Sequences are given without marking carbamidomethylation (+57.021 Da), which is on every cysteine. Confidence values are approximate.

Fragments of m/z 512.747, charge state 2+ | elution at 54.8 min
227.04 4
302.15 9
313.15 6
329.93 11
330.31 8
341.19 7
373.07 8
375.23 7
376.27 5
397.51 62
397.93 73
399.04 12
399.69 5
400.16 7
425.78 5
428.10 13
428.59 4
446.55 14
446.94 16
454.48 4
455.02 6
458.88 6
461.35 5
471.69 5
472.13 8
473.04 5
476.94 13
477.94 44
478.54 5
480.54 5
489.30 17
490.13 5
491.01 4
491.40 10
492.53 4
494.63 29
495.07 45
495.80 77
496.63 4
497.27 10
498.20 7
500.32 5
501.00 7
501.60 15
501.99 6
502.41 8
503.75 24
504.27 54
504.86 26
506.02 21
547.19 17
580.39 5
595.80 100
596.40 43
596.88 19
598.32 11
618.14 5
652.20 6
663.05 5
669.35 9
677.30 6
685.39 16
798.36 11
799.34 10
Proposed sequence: (pyro)-QNFYNSLR [strong]
PTMs: cyclisation to pyroglutamate on the N-terminus
Elemental formula: C46H65N13O14
Backbone bonds with an ion: 3 of 7
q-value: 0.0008
Residues the ladder does not order: Q1-F3, S6-R8
Annotated peaks:
503.75 → p-18^2+
489.30 → y4
373.07 → b3
375.23 → y3
652.20 → y5
490.13 → y4 13C

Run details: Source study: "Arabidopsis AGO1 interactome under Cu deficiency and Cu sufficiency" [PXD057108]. Derived from Arabidopsis thaliana. Recorded for this sample: strain: Col-0; material: seedlings; time: 12 days growth; extract: Strep-Tactin affinity purification of TST-AGO1 complexes. Protein digestion was performed with trypsin. Acquisition details: instrument Orbitrap Fusion, fragmentation CID. Fragment masses are of low resolution, good to about 0.5 m/z.